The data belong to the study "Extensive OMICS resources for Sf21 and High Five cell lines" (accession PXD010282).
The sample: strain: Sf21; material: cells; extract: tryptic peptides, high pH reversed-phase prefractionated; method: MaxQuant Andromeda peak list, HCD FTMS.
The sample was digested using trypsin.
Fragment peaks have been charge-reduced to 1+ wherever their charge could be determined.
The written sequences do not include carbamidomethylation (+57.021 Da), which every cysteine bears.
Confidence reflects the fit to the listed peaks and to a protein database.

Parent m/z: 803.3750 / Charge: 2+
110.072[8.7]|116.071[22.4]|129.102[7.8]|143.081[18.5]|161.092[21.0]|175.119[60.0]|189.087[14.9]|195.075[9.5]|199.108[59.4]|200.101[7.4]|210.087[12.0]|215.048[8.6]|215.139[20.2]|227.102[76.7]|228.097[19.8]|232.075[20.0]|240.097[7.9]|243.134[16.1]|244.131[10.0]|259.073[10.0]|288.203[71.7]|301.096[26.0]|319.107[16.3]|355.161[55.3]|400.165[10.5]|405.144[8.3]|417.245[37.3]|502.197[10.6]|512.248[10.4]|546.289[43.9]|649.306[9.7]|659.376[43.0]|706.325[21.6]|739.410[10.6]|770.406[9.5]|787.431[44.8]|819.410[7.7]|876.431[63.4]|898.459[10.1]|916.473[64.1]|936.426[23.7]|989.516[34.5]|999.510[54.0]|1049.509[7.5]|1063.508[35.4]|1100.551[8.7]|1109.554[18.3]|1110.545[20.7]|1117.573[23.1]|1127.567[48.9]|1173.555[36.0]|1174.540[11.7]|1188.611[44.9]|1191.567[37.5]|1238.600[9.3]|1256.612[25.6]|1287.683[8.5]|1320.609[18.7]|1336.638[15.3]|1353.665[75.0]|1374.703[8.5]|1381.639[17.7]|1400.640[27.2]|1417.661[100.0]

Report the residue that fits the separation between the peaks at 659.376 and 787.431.
The interval measures 128.055 and matches glutamine (Q), residue mass 128.059.

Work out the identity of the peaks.
y1 +R 175.119, y2 +I 288.203, y3 +E 417.245, y4 +E 546.289, y5 +L 659.376, y6 +Q 787.431, y7 +E 916.473, y8 +M(ox) 1063.508, y9 +Q 1191.567, y10 +E 1320.609, y11 +P 1417.661, b2 +ST 189.087, y6-NH3 770.406, y7-H2O 898.459, y8-CH4SO 999.510, y9-CH4SO 1127.567, y9-H2O 1173.555, y9-NH3 1174.540, y10-CH4SO 1256.612, y11-CH4SO 1353.665, y11-NH3 1400.640, a2 161.092, int(TP) 199.108, int(LE-CO) 215.139, int(PE) 227.102, int(LE) 243.134, int(PEQ) 355.161, int(EQM(ox)) 405.144, int(PEQM(ox)) 502.197

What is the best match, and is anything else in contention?
1. STPEQM(ox)EQLEEIR	confident

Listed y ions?
y1, y2, y3, y4, y5, y6, y7, y8, y9, y10 and y11.